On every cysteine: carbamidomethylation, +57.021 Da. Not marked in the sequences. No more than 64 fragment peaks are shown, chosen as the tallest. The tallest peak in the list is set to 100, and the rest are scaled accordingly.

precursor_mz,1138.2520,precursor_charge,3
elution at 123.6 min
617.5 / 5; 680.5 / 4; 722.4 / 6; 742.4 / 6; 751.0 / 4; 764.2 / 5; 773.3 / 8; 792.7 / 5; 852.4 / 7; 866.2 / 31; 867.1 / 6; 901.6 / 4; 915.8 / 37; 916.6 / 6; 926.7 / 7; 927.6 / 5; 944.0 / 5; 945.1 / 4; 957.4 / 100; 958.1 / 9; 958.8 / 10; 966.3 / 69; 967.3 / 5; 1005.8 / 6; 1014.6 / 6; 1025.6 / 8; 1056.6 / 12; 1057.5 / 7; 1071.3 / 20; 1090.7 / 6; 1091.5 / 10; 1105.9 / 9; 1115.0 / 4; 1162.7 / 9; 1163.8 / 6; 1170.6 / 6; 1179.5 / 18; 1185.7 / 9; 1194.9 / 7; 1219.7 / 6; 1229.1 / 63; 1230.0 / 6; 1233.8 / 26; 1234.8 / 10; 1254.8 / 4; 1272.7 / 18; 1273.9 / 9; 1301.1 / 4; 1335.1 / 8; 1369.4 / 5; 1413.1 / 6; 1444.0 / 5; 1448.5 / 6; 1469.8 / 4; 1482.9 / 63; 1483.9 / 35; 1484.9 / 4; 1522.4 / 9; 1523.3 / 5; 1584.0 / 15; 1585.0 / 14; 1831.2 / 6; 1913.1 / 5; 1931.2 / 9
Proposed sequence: SATSELSHIVHAPLTGEVTPLSEVPDQVFSEK[Label:13C(6)15N(2)]
Posterior probability: 99%
Modified residues: a heavy SILAC label on K32
Monoisotopic mass: 3411.7289 Da
Matched intensity: 79%
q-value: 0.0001
Source protein: PTS system glucose-specific EIICBA component (ptsG, A6QDH3)
Order not fixed by the main ion series: S1-L6, H8-V10, P13-L14, T15-E17, P25-V28, F29-K32
Annotation: 957.4 is b(19)-H2O^2 or y(8) | 966.3 is b(19)^2 | 1229.1 is b(24)^2 | 1482.9 is y(13) | 915.8 is b(18)^2 | 1483.9 is y(13) isotope | 866.2 is b(17)^2 | 1233.8 is b(12) | 1071.3 is b(21)^2 | 1272.7 is y(11) | 1179.5 is b(23)^2 | 1584.0 is y(14) | 1585.0 is y(14) isotope | 1056.6 is y(9) | 1234.8 is b(12) isotope | 1162.7 is b(11) | 1273.9 is y(11) isotope | 1185.7 is y(10) | 1931.2 is b(19) | 1105.9 is b(22)-H2O^2 | 1025.6 is b(10) | 1057.5 is y(9) isotope | 1194.9 is y(22)^2 | 1219.7 is b(24)-H2O^2 | 1413.1 is y(26)^2 | 722.4 is b(14)^2 | 1005.8 is b(20)-H2O^2 | 1163.8 is b(11) isotope | 1448.5 is b(28)^2 | 1014.6 is b(20)^2 | 1090.7 is y(20)^2 | 1369.4 is y(25)^2 | 1444.0 is b(14) | 1913.1 is b(19)-H2O

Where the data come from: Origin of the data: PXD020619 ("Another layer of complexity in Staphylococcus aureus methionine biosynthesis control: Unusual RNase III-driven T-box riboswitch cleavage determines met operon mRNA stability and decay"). The biological source of the sample is Staphylococcus aureus subsp. aureus str. Newman. The protease used was trypsin. These are CID spectra. Fragment m/z values are accurate only to about 0.5.